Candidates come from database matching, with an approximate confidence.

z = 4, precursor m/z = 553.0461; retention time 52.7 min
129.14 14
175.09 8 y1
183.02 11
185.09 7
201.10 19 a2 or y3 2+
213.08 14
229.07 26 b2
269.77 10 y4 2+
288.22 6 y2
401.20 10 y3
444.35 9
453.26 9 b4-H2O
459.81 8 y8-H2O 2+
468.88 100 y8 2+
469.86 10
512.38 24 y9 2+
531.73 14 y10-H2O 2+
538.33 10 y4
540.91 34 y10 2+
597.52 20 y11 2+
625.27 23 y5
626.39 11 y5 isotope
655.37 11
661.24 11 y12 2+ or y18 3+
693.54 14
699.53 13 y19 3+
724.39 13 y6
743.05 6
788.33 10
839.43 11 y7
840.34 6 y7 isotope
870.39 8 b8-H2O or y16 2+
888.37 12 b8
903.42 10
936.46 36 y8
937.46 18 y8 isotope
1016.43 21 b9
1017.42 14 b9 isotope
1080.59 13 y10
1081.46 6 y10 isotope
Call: LDLERSSSQLGSPDVSHLIR (0.99)
PTMs: none; Formula: C93H157N29O33; Calculated monoisotopic mass: 2208.1499 Da; Explained intensity: 82%; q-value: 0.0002; Protein: Protein TANC2 (Tanc2, A2A690); Residues whose order the peaks leave open: L3-S8

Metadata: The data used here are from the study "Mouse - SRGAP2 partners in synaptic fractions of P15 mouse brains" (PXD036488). The material is from Mus musculus. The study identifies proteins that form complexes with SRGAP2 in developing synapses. Experimental condition: strain: Swiss; material: brain synaptic membrane fraction; time: postnatal day 15; extract: co-immunoprecipitation, on-bead tryptic digest. Digestion protease: trypsin. Fragmentation was carried out by HCD, with Orbitrap Fusion as the instrument. Fragment tolerance: 0.5 m/z.